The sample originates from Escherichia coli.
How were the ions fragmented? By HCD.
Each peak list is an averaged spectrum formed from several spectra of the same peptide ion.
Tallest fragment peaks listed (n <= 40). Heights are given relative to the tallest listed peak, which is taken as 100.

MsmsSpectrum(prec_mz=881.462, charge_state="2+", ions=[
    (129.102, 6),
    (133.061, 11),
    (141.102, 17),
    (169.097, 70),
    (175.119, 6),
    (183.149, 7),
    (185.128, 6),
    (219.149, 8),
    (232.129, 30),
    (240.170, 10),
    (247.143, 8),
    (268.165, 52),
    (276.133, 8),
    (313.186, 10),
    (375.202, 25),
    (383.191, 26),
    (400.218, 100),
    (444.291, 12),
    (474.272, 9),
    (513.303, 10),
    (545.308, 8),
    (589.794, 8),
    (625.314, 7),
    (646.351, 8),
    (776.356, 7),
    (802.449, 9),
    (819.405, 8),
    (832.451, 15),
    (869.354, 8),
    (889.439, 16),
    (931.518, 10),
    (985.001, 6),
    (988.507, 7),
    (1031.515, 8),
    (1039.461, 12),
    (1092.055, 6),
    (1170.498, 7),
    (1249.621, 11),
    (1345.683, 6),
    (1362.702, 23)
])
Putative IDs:
1. VFQVAKENN[Deamidated]FALPAVN: possible, 55%
2. VFQVAKEN[Deamidated]NFALPAVN: possible, 45%
Positional isomers that this scan does not fully resolve.
Protein match: Fructose-bisphosphate aldolase class 2 (fbaA, P0AB71); Organism: Escherichia coli
Interpreted peaks under the best match: y1 (133.06) | y2 (232.13) | y4 (400.22) | y5 (513.30) | b2 (247.14) | b3 (375.20) | b4 (474.27) | b5 (545.31) | b7 (802.45) | b9 (1031.52) | b10++ (589.79) | b11 (1249.62) | b11++ (625.31) | b12 (1362.70) | y4-NH3 (383.19) | b12-NH3 (1345.68) | a2 (219.15) | internal PA-CO (141.10) | internal PA (169.10) | internal AL (185.13) | internal PAV (268.17) | internal FQ (276.13)